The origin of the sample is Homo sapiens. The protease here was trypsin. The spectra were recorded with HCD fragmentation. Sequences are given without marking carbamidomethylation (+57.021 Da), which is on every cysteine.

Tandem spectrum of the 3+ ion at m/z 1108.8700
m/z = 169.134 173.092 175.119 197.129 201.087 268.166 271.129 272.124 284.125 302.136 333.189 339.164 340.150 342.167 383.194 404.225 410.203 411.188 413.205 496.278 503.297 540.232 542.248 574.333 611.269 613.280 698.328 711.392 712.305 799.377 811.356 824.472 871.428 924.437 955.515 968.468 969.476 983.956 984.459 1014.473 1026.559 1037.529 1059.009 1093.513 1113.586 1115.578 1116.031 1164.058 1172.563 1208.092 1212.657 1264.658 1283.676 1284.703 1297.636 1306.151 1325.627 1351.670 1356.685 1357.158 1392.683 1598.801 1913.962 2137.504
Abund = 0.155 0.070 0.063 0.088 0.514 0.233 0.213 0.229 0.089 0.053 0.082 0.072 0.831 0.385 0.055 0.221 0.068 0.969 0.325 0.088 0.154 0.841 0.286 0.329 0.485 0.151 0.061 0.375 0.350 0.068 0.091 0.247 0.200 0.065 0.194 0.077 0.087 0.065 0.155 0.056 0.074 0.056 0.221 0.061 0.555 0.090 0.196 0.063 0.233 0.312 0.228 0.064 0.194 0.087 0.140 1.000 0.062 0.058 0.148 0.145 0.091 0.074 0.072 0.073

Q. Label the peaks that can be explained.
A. 175.12 -> y1+ +R; 333.19 -> y3+ +AS; 404.23 -> y4+ +A; 503.30 -> y5+ +V; 574.33 -> y6+ +A; 711.39 -> y7+ +H; 824.47 -> y8+ +L; 955.52 -> y9+ +M; 1026.56 -> y10+ +A; 1113.59 -> y11+ +S; 1212.66 -> y12+ +V; 1283.68 -> y13+ +A; 1913.96 -> y20+; 1116.03 -> y23++ +DSD; 1172.56 -> y24++ +L; 1208.09 -> y25++ +A; 1306.15 -> y27++ +PV; 1356.69 -> y28++ +T; 271.13 -> b2+ +[Acetyl]-VE; 342.17 -> b3+ +A; 413.21 -> b4+ +A; 542.25 -> b5+ +E; 613.28 -> b6+ +A; 1164.06 -> y24-NH3++; 1297.64 -> y27-NH3++; 169.13 -> int(PV-CO); 173.09 -> int(AT); 197.13 -> int(PV); 201.09 -> int(EA); 268.17 -> int(PVA); 272.12 -> int(EAA); 284.13 -> int(EAT-H2O); 302.14 -> int(EAT); 496.28 -> int(PVALD)

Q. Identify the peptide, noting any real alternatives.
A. [Acetyl]-VEAAEATPVALDSDTSGAENAAVSAMLHAVAASR
Assignment confidence: almost certain, 99%
Also possible: none in contention